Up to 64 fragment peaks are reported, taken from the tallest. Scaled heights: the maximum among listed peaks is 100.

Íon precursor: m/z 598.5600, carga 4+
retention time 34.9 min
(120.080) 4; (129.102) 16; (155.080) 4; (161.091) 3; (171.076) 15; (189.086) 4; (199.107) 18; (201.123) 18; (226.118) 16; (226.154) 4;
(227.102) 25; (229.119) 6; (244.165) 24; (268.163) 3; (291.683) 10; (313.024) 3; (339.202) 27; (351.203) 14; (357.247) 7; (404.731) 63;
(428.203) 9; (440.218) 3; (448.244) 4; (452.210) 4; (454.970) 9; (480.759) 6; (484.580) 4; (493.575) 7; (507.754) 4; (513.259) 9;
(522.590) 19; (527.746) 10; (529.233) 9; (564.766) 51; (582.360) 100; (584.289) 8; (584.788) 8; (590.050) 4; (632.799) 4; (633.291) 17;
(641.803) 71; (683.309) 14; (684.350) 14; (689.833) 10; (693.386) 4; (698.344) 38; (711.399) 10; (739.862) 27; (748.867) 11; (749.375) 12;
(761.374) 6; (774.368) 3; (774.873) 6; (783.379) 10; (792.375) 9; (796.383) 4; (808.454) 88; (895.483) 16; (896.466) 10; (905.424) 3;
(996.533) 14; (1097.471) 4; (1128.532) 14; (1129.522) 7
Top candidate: DLKENREENPGLTSPEPQLPK
Assignment confidence: 99%
PTMs: none | Formula: C102H167N29O37 | Monoisotopic mass: 2390.2078 Da | Explained intensity: 82% | Backbone bonds with an ion: 11 of 20 | Protein's organism: Homo sapiens | Precursor neutral mass: 2390.211 Da | Residues the ladder does not order: D1-L2, K3-N5, R6-N9, P10-G11, P17-Q18, P20-K21
Interpreted peaks: y1-18 at 129.102; internal PG at 155.080; internal TS-28 at 161.091; internal TS-18 at 171.076; internal TS at 189.086; internal PE-28 at 199.107; a2 at 201.123; internal PQ at 226.118; y2-18 at 226.154; internal PE at 227.102; b2 at 229.119; y2 at 244.165; internal PGL at 268.163; y5(2+) at 291.683; b3-18 at 339.202; y3 at 357.247; y7(2+) at 404.731; b11(3+) at 428.203; y8(2+) at 448.244; internal PEPQ at 452.210; internal ENRE at 529.233; b9(2+) at 564.766; y5 at 582.360; b11-18(2+) at 632.799; b11-17(2+) at 633.291; b11(2+) at 641.803; b12-17(2+) at 689.833; y6-18 at 693.386; b12(2+) at 698.344; y6 at 711.399; b13-18(2+) at 739.862; b13(2+) at 748.867; b13(2+) iso1 at 749.375; b14-18(2+) at 783.379; b14(2+) at 792.375; y7 at 808.454; y8 at 895.483; y16(2+) at 896.466; b16(2+) at 905.424; y9 at 996.533; b9 at 1128.532

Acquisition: Taxon: Homo sapiens. Protein cleavage by trypsin. Fragmentation: HCD.